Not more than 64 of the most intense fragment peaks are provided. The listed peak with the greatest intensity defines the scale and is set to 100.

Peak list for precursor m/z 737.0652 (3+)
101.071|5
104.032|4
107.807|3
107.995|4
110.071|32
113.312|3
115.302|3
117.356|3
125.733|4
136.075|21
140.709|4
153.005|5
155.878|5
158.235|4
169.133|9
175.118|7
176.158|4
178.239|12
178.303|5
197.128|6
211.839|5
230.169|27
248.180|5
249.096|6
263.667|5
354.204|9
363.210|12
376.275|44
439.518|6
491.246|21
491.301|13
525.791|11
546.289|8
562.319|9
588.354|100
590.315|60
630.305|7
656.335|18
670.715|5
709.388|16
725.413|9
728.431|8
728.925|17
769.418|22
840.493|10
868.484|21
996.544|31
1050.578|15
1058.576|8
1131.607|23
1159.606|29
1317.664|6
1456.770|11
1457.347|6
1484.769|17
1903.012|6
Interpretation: RELQELVQYPVEHPDK(tmt) [firm, 99%]
Mods: a TMT 6/10/11-plex tag on K16 | Molecular formula: C96[13C]4H158N25[15N]O30 | Calculated monoisotopic mass: 2208.1742 Da | Explained intensity: 64% | Cleavages seen: 9 of 15 | Protein match: Transitional endoplasmic reticulum ATPase (VCP, A0ABI7XMA1) | Protein positions: 487-502 | Residues whose order the peaks leave open: R1-E5, P10-E12
Assigned peaks: y1 at 376.275; y2 at 491.301; y3 at 588.354; y4 at 725.413; y4 2+ at 363.210; y7 at 1050.578; y7 2+ at 525.791; b5 at 656.335; b6 at 769.418; b7 at 868.484; b8 at 996.544; b9 at 1159.606; b12 at 1484.769; y4-H2O 2+ at 354.204; a7 at 840.493; a9 at 1131.607; a12 at 1456.770; internal-PV-CO at 169.133; internal-PV at 197.128; imm Q at 101.071; imm H at 110.071; imm Y at 136.075; tag ion at 230.169

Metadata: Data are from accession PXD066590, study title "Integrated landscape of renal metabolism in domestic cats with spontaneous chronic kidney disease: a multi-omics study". Taxon: Felis catus. Experimental condition: material: kidney cortex. Enzyme used for proteolysis: trypsin. Data acquired on Orbitrap Fusion Lumos.